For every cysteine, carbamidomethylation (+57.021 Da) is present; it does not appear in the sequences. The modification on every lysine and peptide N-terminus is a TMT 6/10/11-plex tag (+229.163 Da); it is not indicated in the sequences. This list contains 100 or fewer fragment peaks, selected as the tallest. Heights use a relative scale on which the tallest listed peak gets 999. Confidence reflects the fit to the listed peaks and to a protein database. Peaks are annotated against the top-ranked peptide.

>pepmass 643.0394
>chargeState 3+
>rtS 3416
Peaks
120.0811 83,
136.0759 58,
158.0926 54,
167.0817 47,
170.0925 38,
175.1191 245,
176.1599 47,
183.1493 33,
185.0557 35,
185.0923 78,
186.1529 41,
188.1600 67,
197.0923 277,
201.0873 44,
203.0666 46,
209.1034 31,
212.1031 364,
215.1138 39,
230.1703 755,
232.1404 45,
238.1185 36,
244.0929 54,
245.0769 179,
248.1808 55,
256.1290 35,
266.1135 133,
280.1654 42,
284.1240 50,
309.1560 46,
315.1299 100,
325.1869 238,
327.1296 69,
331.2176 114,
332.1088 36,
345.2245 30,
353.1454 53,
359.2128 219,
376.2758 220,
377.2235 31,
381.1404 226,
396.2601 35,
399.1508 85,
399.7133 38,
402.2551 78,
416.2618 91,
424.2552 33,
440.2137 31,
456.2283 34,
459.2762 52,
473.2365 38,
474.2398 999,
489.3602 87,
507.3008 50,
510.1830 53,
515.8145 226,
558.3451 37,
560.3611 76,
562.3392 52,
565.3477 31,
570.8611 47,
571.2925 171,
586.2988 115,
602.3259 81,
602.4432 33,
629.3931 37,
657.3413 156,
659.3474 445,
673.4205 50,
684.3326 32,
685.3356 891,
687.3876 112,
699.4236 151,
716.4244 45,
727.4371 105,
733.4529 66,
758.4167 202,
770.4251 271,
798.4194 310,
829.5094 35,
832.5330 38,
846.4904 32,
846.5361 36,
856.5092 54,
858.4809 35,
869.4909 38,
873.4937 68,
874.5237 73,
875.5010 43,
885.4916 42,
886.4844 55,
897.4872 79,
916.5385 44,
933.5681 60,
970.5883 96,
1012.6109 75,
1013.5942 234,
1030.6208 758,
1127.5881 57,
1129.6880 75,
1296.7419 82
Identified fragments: y1 +R 175.1191 | y4 +SNK 733.4529 | y5 +I 846.5361 | y6 +S 933.5681 | y7 +P 1030.6208 | y7 2+ 515.8145 | y8 +V 1129.6880 | y8 2+ 565.3477 | y11 2+ +PNL 727.4371 | b1 +E 359.2128 | b2 +D 474.2398 | b3 +P 571.2925 | b4 +N 685.3356 | b5 +L 798.4194 | b6 +V 897.4872 | y1-NH3 158.0926 | y3-NH3 629.3931 | y4-NH3 716.4244 | y5-NH3 829.5094 | y6-NH3 916.5385 | y7-H2O 1012.6109 | y7-NH3 1013.5942 | y7-NH3 2+ 507.3008 | b2-H2O 456.2283 | a1 331.2176 | a4 657.3413 | a5 770.4251 | a6 869.4909 | internal-PS-H2O 167.0817 | internal-PS 185.0923 | internal-PN 212.1031 | internal-PNL 325.1869 | internal-DPN 327.1296 | internal-PNLV 424.2552 | internal-DPNL 440.2137 | internal-PSISNK 856.5092 | whole tag 230.1703
Interpretation: EDPNLVPSISNKR
Assignment confidence: 0.99
Lower-ranked matches: none in contention
Mods: only the fixed ones | Formula: C78[13C]8H145N21[15N]2O26 | Monoisotopic mass: 1926.0940 Da | Precursor error: +1.2 ppm | Observed mass: 1926.096 Da

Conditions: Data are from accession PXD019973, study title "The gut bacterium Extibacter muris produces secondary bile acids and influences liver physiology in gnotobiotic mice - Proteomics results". Taxonomy: Mus musculus. Experimental condition: material: liver. The peptides come from proteins digested with trypsin. Instrument used: Q Exactive HF.